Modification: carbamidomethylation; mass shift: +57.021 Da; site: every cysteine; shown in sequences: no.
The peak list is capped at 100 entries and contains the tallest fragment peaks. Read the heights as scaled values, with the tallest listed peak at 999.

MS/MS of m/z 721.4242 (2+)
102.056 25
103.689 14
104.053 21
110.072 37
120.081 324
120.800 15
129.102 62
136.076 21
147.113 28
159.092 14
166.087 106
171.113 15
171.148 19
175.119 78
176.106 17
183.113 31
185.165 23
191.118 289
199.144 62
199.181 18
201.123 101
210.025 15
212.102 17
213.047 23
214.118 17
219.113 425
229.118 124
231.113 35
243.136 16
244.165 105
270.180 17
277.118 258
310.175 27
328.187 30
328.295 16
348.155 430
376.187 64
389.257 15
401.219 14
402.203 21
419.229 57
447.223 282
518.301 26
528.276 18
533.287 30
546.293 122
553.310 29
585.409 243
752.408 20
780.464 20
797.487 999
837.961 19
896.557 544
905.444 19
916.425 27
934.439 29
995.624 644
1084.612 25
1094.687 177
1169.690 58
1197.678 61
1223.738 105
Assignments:
m/z 175.12: y1
m/z 585.41: y5
m/z 797.49: y7
m/z 896.56: y8
m/z 995.62: y9
m/z 1094.69: y10
m/z 1223.74: y11
m/z 219.11: b2
m/z 348.16: b3
m/z 447.22: b4
m/z 546.29: b5
m/z 780.46: y7-NH3
m/z 191.12: a2
m/z 419.23: a4
m/z 518.30: a5
m/z 171.15: int VV-CO
m/z 199.14: int VV
m/z 201.12: int EV-CO
m/z 229.12: int EV
m/z 277.12: int FE
m/z 310.18: int EVV-H2O
m/z 328.19: int EVV
m/z 376.19: int FEV
m/z 102.06: immonium E
m/z 120.08: immonium F
Possible identities: {"AFEVVVPDLALIR": "almost certain, 99%"}
Elemental formula: C68H112N16O18
Monoisotopic mass: 1440.8341 Da
Matched intensity: 84%
Backbone bonds with an ion: 7 of 12
Measured neutral mass: 1440.834 Da

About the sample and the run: Species of origin: Homo sapiens. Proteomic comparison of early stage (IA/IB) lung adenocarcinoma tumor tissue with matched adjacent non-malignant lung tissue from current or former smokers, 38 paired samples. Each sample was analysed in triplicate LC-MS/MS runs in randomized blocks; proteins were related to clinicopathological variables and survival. Sample details: material: lung tissue; clinical group: adjacent non-malignant lung tissue; method: nanoLC-MS/MS, Q Exactive Plus, data-dependent, label-free. These are HCD spectra.